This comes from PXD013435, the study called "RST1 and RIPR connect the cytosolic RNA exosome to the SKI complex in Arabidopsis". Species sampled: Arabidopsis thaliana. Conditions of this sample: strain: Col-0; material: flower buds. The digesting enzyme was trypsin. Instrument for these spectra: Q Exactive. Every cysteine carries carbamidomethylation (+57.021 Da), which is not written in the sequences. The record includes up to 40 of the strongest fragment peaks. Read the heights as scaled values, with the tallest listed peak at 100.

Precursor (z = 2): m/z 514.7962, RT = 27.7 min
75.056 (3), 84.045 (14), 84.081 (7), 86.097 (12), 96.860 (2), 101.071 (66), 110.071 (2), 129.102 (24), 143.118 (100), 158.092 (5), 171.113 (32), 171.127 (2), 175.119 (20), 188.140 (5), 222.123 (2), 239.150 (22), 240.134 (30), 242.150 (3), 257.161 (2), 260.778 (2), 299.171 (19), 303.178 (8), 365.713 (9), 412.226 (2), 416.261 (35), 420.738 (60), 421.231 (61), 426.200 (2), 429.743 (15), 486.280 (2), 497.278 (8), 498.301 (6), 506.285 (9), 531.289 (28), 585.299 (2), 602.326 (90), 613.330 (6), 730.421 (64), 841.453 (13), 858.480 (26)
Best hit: GIQKADIQR (confident)
Precursor mass error: +0.4 ppm
Intensity explained: 87%
Cleavages seen: 7 of 8
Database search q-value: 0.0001
Neutral mass: 1027.578 Da
Fragment matches:
| m/z | ion |
|---|---|
| 84.045 | imm Q-NH3 |
| 84.081 | imm K-NH3 |
| 86.097 | imm L/I |
| 101.071 | imm Q |
| 143.118 | a2 |
| 158.092 | y1-NH3 |
| 171.113 | b2 |
| 175.119 | y1 |
| 242.150 | int IQ |
| 257.161 | int QK |
| 299.171 | b3 |
| 303.178 | y2 |
| 365.713 | y6++ |
| 416.261 | y3 |
| 420.738 | y7-H2O++ |
| 421.231 | y7-NH3++ |
| 429.743 | y7++ |
| 498.301 | b5 |
| 506.285 | precursor-NH3++ |
| 531.289 | y4 |
| 585.299 | y5-NH3 |
| 602.326 | y5 |
| 613.330 | b6 |
| 730.421 | y6 |
| 841.453 | y7-NH3 |
| 858.480 | y7 |